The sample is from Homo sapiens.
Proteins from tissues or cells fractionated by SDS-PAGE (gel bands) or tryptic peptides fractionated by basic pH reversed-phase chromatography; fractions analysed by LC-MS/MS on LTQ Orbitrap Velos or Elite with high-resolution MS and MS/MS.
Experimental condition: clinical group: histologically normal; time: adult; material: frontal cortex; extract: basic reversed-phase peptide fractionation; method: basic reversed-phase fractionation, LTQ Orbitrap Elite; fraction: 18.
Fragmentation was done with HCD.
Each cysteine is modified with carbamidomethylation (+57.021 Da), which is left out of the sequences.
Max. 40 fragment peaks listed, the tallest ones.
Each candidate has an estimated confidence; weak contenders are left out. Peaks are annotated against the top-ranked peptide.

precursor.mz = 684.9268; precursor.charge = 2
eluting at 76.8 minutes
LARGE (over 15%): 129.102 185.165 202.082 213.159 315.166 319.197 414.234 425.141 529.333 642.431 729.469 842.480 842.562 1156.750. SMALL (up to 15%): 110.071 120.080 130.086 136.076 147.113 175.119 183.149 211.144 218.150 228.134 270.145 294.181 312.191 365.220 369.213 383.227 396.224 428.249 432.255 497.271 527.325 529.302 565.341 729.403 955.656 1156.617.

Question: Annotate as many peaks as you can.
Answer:
147.113,y1 +K
218.150,y2 +A
319.197,y3 +T
529.333,y5 +PI
213.159,b2 +VI
414.234,b4 +SN
129.102,y1-18
130.086,y1-17
396.224,b4-18
185.165,a2
183.149,int LP-28
202.082,int SN
211.144,int LP
228.134,int NI
294.181,int PIT-18
312.191,int PIT
315.166,int ISN
383.227,int PITA
428.249,int ISNI

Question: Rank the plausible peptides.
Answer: VISNILSLPITAK (high)